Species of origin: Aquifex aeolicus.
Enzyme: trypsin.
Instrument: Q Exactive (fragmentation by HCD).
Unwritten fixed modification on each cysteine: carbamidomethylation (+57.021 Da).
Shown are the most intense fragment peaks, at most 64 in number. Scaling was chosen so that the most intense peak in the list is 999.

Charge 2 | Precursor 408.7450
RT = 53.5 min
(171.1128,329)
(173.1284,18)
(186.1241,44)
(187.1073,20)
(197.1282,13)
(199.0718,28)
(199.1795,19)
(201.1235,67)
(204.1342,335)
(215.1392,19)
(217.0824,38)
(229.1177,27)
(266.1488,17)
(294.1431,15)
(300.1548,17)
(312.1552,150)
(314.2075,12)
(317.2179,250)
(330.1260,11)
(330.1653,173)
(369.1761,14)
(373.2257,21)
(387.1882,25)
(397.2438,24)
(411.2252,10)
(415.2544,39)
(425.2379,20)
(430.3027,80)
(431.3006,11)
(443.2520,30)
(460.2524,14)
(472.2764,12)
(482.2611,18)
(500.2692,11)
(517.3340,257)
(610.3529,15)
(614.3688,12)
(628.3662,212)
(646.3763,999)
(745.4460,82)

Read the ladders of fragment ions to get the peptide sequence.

The 2+ precursor at m/z 408.7450 corresponds to a neutral mass of 815.475 Da.

The y series goes from the C-terminus, and its starting value is water plus a proton (19.018):
y2 204.1342: +185.1164 = possibly G + K
y3 317.2179: +113.0837 = L/I
y4 430.3027: +113.0848 = L/I
y5 517.3340: +87.0313 = S
y6 646.3763: +129.0423 = E
y7 745.4460: +99.0697 = V
Last y ion to whole peptide (MH+): 71.04 = A

b-ion ladder, read starting at the N-terminus, from a single proton (1.007):
b2 171.1128: +170.1055 = possibly A + V, or G + L/I
b3 300.1548: +129.0420 = E
b4 387.1882: +87.0334 = S
b5 500.2692: +113.0810 = L/I
From the final b ion to the full peptide (MH+, water subtracted): 298.20 = an unresolved gap

Result: AVESLL[185.1164], incomplete where a mass is shown. L is written for L/I.

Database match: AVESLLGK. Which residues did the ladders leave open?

185.1164: GK, 185.116 by calculation
The peptide's calculated mass is 815.475 Da.

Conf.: confident
Ion assignments: 646.3763 y6, 204.1342 y2, 171.1128 b2, 517.3340 y5, 317.2179 y3, 628.3662 y6-H2O, 330.1653 internal ESL, 312.1552 internal ESL-H2O, 745.4460 y7, 430.3027 y4, 201.1235 internal SL, 186.1241 y2-H2O, 217.0824 internal ES, 443.2520 internal ESLL, 199.0718 internal ES-H2O, 229.1177 internal VE, 387.1882 b4, 373.2257 y7++, 187.1073 y2-NH3, 173.1284 internal SL-CO, 482.2611 b5-H2O, 300.1548 b3, 369.1761 b4-H2O, 314.2075 internal SLL, 472.2764 a5, 500.2692 b5